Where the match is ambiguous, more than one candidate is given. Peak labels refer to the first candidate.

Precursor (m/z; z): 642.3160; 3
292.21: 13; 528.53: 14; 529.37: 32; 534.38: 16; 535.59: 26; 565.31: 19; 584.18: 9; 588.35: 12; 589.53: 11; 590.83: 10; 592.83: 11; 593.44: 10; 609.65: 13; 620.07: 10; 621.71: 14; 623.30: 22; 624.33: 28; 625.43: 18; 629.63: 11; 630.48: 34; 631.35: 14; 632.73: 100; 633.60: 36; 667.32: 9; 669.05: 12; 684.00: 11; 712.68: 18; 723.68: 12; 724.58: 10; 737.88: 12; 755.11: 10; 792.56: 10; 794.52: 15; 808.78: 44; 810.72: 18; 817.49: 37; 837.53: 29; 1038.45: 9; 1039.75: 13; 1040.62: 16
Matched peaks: 292.21 (b2), 609.65 (y5), 669.05 (y12^2), 712.68 (y13^2), 723.68 (y6), 737.88 (b14^2), 794.52 (b15^2), 808.78 (y15-18^2), 817.49 (y15^2), 837.53 (y7)
Likeliest peptide: YQPLSPSESVNNSAIYR
Confidence in the match: 0.90
Chemical formula: C84H129N23O29
Calculated mass: 1923.9327 Da
Precursor mass error: -3.4 ppm
Explained intensity: 27%
Bond coverage: 8 of 16
Neutral mass: 1923.926 Da
Order taken from the database: Y1-Q2, P3-L4, P6-V10, S13-A14, Y16-R17

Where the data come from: The biological source of the sample is Magallana gigas. Sample details: material: gill mitochondria. Digestion of the proteins employed trypsin. Method used for fragmentation: CID. Fragment masses are of low resolution, good to about 0.5 m/z.